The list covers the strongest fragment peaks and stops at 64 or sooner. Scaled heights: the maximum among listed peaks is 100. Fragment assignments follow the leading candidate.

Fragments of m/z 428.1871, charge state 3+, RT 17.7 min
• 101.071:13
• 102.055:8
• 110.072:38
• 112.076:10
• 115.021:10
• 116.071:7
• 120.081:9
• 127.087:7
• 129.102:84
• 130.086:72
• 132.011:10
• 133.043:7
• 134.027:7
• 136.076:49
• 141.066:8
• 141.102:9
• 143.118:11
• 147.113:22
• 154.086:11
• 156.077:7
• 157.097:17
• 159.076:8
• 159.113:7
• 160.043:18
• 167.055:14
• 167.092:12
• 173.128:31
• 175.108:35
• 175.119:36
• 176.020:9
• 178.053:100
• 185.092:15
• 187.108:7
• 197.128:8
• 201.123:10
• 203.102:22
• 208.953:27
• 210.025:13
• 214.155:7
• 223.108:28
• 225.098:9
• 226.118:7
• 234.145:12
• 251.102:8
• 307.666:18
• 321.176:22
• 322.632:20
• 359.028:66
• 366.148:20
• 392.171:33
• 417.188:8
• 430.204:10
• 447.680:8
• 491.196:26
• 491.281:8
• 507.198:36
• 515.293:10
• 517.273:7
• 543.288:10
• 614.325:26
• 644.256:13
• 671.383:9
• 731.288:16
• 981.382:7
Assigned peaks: 110.072 imm H | 133.043 imm C(cam) | 136.076 imm Y | 175.108 a2 | 175.119 y1 | 185.092 b2-H2O | 203.102 b2 | 322.632 y5(2+) | 366.148 y6(2+) | 392.171 y3 | 447.680 y7(2+) | 491.196 y8(2+) | 507.198 y4 | 644.256 y5 | 731.288 y6 | 981.382 y8
Top candidate: TTVSYSHN(+0.98)GC(+57.02)R
Assignment confidence: firm
PTMs: deamidation on N8 and carbamidomethylation on C10
Elemental formula: C51H79N17O20S
Precursor mass error: -1.0 ppm
Share of listed intensity explained: 31%
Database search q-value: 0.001
Neutral mass: 1281.539 Da
Stretches of unproven order: G9-C10

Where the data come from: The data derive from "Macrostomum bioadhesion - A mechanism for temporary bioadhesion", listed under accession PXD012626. The sample originates from Macrostomum lignano. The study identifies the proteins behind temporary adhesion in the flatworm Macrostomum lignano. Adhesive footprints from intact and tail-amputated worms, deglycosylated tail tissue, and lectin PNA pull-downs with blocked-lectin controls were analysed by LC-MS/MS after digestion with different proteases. Sample conditions: strain: DV1; material: adhesive footprints. enzyme=trypsin. Setup: Q Exactive, HCD.